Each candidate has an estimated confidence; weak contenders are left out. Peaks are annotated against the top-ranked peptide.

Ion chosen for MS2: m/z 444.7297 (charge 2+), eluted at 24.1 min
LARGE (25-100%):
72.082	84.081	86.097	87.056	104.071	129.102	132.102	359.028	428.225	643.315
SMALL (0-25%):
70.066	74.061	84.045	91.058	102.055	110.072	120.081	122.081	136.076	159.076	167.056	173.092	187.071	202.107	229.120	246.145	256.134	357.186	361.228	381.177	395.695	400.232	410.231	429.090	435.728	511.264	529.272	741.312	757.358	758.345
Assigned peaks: 132.102 y1 +L, 246.145 y2 +N, 357.186 b3 +REA, 428.225 b4 +A, 529.272 b5 +T, 643.315 b6 +N, 757.358 b7 +N, 229.120 y2-NH3, 511.264 b5-H2O, 256.134 b5-H2O++, 400.232 a4, 435.728 parent-H2O++, 74.061 imm T, 84.045 imm E-H2O, 86.097 imm L/I, 87.056 imm N, 102.055 imm E
Peptide: REAATNNL
How sure: secure
Theoretical neutral mass: 887.4461 Da; Precursor error: -1.4 ppm; Bond coverage: 5 of 7; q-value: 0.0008; Source protein: Serine/threonine-protein phosphatase 2A 65 kDa regulatory subunit A beta isoform (PPP2R1B, P30154); Position in protein: 471-478; Protein's organism: Homo sapiens

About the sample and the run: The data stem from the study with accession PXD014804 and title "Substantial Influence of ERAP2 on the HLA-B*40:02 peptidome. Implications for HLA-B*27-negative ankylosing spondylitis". This one is from Homo sapiens. Sample details: strain: HMy2.C1R transfected with HLA-B*40:02; material: B lymphoblastoid cells; extract: HLA class I-bound peptides (W6/32 immunoaffinity, acid elution). Enzyme: none (no digestion step). The fragmentation method was HCD, and the measurements were made on Q Exactive.